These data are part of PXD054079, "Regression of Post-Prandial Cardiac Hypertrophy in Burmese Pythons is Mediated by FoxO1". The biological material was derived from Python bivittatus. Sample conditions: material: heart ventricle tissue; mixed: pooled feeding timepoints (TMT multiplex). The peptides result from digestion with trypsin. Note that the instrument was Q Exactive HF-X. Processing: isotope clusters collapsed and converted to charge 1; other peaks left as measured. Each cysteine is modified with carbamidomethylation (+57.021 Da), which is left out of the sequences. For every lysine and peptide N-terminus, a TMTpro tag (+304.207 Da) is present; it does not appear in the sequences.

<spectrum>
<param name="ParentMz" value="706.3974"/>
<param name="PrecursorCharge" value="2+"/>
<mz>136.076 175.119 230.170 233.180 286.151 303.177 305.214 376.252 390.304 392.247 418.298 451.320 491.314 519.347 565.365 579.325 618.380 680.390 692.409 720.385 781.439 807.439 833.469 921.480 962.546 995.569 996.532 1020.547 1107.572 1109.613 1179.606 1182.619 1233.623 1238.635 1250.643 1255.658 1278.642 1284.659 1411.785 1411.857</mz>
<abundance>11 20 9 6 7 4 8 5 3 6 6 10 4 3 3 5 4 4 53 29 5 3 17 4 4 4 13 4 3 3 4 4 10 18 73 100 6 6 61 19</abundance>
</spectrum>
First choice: SVNDLYIQR
Reliability: 99%
Molecular formula: C56[13C]7H103N15[15N]2O19
Error: +0.8 ppm
Share of listed intensity explained: 45%
Bonds covered: 8 of 8
Protein match: Heparin cofactor 2 (SERPIND1, A0A9F2R8N1)
Protein's organism: Python bivittatus
Residues whose order the peaks leave open: none
Peaks accounted for: 1411.785 precursor, 692.409 y5, 720.385 b4, 175.119 y1, 833.469 b5, 996.532 b6, 136.076 Imm-Y, 305.214 cleaved tag, 286.151 y2-NH3, 392.247 b1, 579.325 y4, 921.480 y7, 1020.547 y8, 303.177 y2, 491.314 b2, 1109.613 b7, 807.439 y6